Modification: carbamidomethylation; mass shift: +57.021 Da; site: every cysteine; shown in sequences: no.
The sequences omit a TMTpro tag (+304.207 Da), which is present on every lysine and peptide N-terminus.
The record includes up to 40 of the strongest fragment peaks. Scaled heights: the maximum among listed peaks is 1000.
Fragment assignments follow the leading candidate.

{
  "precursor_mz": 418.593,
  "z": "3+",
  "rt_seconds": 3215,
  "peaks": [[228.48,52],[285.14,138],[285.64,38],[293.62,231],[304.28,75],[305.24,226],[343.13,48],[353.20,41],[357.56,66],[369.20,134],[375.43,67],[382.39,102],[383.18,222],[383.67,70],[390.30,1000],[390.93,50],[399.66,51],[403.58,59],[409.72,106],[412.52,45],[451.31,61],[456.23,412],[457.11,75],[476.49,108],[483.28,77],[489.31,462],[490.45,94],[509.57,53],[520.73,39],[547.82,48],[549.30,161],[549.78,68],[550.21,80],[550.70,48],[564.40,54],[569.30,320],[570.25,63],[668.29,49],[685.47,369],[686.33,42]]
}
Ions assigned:
369.20	y3
456.23	y4
569.30	y5
285.14	y5++
668.29	y6
383.18	y7++
489.31	b2
685.47	b4
409.72	y8-H2O++
390.30	a1
457.11	y4 13C
490.45	b2 13C
570.25	y5 13C
686.33	b4 13C
Suggested sequence: LAPVISHGR
ID confidence: very high
PTMs: only the fixed ones; Matched intensity: 63%; Cleavages seen: 5 of 8; Peptide ends: one end was not made by the enzyme

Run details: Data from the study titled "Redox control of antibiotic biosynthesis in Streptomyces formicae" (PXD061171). The sample under study is from Streptomyces formicae. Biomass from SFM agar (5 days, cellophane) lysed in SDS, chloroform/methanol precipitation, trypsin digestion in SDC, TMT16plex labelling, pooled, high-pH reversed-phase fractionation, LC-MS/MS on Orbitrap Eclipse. Sample conditions: material: whole-cell biomass; medium: SFM agar; time: 5 days growth. Proteins were proteolysed with trypsin. How were the spectra acquired? On Orbitrap Eclipse, using CID. Fragment tolerance: 0.5 m/z.